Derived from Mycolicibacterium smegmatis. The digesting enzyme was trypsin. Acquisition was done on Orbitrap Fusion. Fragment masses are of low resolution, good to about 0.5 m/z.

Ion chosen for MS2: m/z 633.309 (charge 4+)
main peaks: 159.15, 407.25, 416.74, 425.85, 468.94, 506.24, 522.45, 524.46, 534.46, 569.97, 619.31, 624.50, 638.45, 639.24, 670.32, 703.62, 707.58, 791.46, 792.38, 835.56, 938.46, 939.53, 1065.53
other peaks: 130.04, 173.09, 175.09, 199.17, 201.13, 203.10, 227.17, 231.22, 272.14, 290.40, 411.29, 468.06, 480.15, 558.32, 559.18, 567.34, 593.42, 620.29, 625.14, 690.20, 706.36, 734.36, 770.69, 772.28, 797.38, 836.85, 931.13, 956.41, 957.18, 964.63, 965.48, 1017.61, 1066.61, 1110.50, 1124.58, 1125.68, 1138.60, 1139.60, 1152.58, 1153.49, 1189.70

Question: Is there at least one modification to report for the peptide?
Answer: None to report.

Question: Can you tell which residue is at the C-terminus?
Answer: Arginine, symbol R.

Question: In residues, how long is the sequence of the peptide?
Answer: The peptide is 21 residues long.

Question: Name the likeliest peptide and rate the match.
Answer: {"RAETVLHEMAHMWFGDLVTMR": 0.99}

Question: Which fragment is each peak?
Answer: imm(W) at 159.15 | y(1) at 175.09 | y(3) at 407.25 | b(11)^3 at 425.85 | b(8)^2 at 468.94 | y(4) at 506.24 | b(9)^2 at 534.46 | b(10)^2 at 569.97 | y(5) at 619.31 | y(5)+i at 620.29 | b(11)^2 at 638.45 | b(6) at 670.32 | y(6) at 734.36 | y(7) at 791.46 | b(13)^2 at 797.38 | y(15)^2 at 931.13 | y(8) at 938.46 | b(16)^2 at 956.41 | y(9) at 1124.58 | y(9)+i at 1125.68 | b(10) at 1138.60 | b(10)+i at 1139.60

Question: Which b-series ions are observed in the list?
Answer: b6, b8, b9, b10, b11, b13 and b16.

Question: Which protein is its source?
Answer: Aminopeptidase N (MSMEI_4573, I7FI17), residues 297 to 317.